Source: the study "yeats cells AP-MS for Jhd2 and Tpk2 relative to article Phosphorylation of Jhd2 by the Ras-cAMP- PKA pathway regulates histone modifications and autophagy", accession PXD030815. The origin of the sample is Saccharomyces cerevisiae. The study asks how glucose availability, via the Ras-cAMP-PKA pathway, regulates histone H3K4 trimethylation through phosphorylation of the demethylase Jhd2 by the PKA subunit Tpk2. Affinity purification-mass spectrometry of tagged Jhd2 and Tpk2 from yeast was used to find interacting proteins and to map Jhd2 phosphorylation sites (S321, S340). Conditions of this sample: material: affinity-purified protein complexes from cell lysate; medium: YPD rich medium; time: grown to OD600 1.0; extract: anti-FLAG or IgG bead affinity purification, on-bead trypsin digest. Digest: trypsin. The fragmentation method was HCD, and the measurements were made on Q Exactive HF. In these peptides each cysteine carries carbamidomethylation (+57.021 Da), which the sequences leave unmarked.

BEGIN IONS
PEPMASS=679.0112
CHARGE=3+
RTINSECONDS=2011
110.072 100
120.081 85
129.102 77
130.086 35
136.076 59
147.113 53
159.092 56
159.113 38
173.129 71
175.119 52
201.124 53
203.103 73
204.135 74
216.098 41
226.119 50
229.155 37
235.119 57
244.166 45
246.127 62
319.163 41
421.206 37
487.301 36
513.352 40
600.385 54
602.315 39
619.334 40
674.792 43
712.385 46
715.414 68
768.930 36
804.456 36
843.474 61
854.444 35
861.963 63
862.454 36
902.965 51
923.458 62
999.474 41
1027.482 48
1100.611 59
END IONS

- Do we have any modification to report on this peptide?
  Modifications to report: none.

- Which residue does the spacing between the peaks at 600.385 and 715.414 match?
  Observed difference: 115.029. Matching residue: aspartate (D). Residue mass: 115.027.

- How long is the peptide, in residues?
  Length: 17 residues.

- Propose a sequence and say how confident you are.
  TEPHWFHGSLQDLVNVR
How sure: near certain

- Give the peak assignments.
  {"y1": 175.119, "y4": 487.301, "y5": 600.385, "y6": 715.414, "y7": 843.474, "y10": 1100.611, "y11^2": 619.334, "y14^2": 854.444, "y15^2": 902.965, "y15^3": 602.315, "a2": 203.103, "immonium H": 110.072, "immonium F": 120.081, "immonium W": 159.092}